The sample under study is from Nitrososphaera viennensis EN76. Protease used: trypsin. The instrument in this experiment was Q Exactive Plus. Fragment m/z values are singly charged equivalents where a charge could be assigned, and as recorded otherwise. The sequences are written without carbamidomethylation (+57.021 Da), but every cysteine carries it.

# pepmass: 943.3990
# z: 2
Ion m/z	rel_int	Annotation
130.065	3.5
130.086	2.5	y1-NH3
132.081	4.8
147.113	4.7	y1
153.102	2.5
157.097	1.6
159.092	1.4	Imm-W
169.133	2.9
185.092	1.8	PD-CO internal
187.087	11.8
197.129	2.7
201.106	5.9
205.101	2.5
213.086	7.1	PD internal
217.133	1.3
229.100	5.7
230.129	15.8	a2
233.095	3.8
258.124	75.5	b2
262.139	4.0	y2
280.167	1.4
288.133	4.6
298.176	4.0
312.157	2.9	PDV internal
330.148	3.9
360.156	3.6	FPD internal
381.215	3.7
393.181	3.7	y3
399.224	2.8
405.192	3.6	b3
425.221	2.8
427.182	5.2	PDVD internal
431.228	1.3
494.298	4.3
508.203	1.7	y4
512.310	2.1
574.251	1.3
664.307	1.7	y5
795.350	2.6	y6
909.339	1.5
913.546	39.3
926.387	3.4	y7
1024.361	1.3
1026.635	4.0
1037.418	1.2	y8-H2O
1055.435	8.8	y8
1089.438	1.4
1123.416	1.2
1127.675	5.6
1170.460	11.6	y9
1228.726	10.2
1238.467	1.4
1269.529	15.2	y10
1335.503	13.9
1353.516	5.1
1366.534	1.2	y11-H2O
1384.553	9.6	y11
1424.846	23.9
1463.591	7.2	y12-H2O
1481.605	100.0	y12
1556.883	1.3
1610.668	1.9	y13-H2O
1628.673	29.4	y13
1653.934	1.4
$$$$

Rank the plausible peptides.
AWFPDVDEMMRDMDK (0.99)

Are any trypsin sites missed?
The sequence shows 1: after R11.

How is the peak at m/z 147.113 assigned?
The peak at m/z 147.113 comes from y1, that is, the last residue (K), charge 1+.

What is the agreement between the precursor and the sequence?
With a calculated m/z of 943.3995, the error comes to -0.5 ppm.